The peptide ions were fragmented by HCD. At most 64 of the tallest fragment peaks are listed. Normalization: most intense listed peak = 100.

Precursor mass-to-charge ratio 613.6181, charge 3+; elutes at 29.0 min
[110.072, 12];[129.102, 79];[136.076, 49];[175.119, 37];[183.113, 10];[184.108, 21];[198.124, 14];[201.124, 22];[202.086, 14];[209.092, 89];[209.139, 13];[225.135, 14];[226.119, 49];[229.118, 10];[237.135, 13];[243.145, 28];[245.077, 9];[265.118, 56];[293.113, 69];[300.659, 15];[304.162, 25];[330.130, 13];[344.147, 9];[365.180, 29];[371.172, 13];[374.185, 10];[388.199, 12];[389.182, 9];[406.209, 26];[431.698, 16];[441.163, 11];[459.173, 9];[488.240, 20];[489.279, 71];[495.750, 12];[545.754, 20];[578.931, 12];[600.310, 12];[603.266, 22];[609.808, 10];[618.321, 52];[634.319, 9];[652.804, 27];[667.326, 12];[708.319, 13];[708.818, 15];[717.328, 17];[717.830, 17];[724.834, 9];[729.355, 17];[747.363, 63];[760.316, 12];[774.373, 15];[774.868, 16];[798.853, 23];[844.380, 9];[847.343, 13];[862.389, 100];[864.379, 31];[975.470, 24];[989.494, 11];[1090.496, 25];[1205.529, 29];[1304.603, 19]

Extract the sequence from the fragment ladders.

A precursor at m/z 613.6181 with charge 3+ means a neutral mass of 1837.832 Da.

y ions read from the C-terminal end; the starting point is water plus a proton (19.018):
y1 175.119: +156.101 = R
y2 304.162: +129.043 = E
y4 489.279: +185.117 = a mass that would fit G + K
y5 618.321: +129.042 = E
y6 747.363: +129.042 = E
y7 862.389: +115.026 = D
y8 975.470: +113.081 = L/I
y9 1090.496: +115.026 = D
y10 1205.529: +115.033 = D
y11 1304.603: +99.074 = V
Whole peptide (MH+) minus the last y ion: 534.24 = residues left unassigned

With a proton (1.007) as the starting point, the b ladder from the N-terminus reads:
b2 243.145: +242.138 = a mass that would fit E + L/I, or K + N
b3 406.209: +163.064 = Y
b5 634.319: +228.110 = a mass that would fit D + L/I, or E + V, or M + P
b7 864.379: +230.060 = a gap consistent with D + D

b 406.209 plus y 1304.603 differs from the neutral mass plus two protons by 129.04 = E

Reading, N- to C-terminus: {242.138}YEVDDLDEE{185.117}ER (unresolved stretches are given as masses). Leu and Ile weigh the same, so both are written L.

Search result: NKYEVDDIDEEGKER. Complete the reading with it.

242.138: NK, 242.138 by calculation
185.117: GK, 185.116 by calculation
Its calculated mass is 1837.833 Da, and the precursor gives 1837.832.

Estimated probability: 99%
Ion assignments: 136.076 = immonium Y, 175.119 = y1, 201.124 = internal-EV-CO, 225.135 = b2-H2O, 226.119 = b2-NH3, 229.118 = internal-EV, 243.145 = b2, 245.077 = internal-DE, 265.118 = internal-YE-CO, 293.113 = internal-YE, 300.659 = y5-H2O²⁺, 304.162 = y2, 330.130 = internal-VDD, 344.147 = internal-EVD, 365.180 = y6-H2O²⁺, 374.185 = y6²⁺, 388.199 = b3-H2O, 389.182 = b3-NH3, 406.209 = b3, 431.698 = y7²⁺, 459.173 = internal-EVDD, 488.240 = y8²⁺, 489.279 = y4, 545.754 = y9²⁺, 600.310 = y5-H2O, 603.266 = y10²⁺, 618.321 = y5, 634.319 = b5, 652.804 = y11²⁺, 708.319 = y12-H2O²⁺, 708.818 = y12-H2O²⁺ M+1, 717.328 = y12²⁺, 717.830 = y12²⁺ M+1, 729.355 = y6-H2O, 747.363 = y6, 798.853 = y13²⁺, 844.380 = y7-H2O, 847.343 = b7-NH3, 862.389 = y7, 864.379 = b7, 975.470 = y8, 1090.496 = y9, 1205.529 = y10, 1304.603 = y11